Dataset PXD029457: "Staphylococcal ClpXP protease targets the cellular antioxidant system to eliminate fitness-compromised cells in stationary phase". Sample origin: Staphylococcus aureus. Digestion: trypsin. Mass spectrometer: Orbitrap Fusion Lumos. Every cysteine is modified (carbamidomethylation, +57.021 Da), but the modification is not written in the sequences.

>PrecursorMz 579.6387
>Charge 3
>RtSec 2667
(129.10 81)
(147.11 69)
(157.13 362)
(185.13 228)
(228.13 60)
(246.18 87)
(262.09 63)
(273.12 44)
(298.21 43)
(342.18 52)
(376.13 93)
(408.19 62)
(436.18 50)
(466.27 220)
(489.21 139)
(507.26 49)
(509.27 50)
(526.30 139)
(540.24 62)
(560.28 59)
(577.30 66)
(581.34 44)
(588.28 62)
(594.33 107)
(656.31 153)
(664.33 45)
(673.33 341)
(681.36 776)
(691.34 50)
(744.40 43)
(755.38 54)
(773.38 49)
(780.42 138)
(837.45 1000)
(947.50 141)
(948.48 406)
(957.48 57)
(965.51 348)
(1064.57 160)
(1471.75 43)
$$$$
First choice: ALLNNM[+15.9949]VQGVSQGYVK
Chance of being right: 99%
PTMs: oxidation on M6 | Molecular formula: C75H125N21O24S | Theoretical neutral mass: 1735.8927 Da | Share of listed intensity explained: 91% | Bond coverage: 12 of 15 | Protein match: Large ribosomal subunit protein uL6 (rplF, Q99S36) | Location: 70-85 | Organism: Staphylococcus aureus | Precursor neutral mass: 1735.894 Da | Order not fixed by the main ion series: A1-L2, G13-Y14
Explained peaks: 129.10 is y1-H2O, 147.11 is y1, 157.13 is a2, 185.13 is b2, 228.13 is LN internal, 246.18 is y2, 262.09 is NM[+15.9949] internal, 273.12 is SQG internal, 298.21 is b3, 342.18 is LNN internal, 376.13 is NNM[+15.9949] internal, 436.18 is SQGY internal, 466.27 is y4, 489.21 is LNNM[+15.9949] internal, 509.27 is b5-NH3, 526.30 is b5, 577.30 is y5-NH3, 594.33 is y5, 656.31 is b6-NH3, 664.33 is y6-NH3, 673.33 is b6, 681.36 is y6, 755.38 is b7-NH3, 780.42 is y7, 837.45 is y8, 947.50 is y9-H2O, 948.48 is y9-NH3, 957.48 is b9, 965.51 is y9, 1064.57 is y10